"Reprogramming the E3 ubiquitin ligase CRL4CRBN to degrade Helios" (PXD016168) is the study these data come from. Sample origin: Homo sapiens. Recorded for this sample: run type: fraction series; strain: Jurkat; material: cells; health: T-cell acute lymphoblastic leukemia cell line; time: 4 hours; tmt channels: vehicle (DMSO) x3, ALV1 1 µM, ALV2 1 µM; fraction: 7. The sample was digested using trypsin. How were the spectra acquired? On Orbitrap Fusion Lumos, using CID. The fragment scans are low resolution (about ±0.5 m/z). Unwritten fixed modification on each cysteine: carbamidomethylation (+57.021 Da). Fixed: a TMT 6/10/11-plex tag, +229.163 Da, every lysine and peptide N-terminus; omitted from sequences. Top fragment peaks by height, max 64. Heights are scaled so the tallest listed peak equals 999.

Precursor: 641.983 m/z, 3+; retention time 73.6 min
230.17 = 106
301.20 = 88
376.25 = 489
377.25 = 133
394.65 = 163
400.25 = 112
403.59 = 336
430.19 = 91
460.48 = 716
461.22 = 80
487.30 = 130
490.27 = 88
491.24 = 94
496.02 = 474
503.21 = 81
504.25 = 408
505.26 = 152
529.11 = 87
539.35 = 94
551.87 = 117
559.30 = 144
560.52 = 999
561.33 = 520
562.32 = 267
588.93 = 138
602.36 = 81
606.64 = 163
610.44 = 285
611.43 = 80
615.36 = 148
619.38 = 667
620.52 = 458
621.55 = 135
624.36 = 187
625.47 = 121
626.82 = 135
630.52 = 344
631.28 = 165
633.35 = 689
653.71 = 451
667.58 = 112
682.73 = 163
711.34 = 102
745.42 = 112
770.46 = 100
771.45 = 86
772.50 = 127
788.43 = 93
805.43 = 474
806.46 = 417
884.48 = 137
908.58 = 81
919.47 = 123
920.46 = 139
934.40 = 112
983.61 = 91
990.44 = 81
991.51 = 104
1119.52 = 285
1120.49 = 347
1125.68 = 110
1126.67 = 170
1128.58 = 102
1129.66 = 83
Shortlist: {"EMAPNM[+15.9949]AEWDQK": 0.90, "EM[+15.9949]APNMAEWDQK": 0.05}
The peaks do not settle the modification site.
Intensity explained: 43% | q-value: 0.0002 | Observed mass: 1922.927 Da
Matched peaks, assuming the first: b8++ 560.52; b6++ 460.48; y3+ 619.38; y1+ 376.25; b7++ 496.02; y4+ 805.43; b9++ 653.71; y2+ 504.25; b8+ 1119.52; y2+ iso1 505.26; y1+ iso1 377.25; b5+ 772.50; b6+ 919.47; y5+ 934.40; y4-NH3+ 788.43; b2+ 490.27; y6++ 503.21; y3-NH3+ 602.36; b7+ 990.44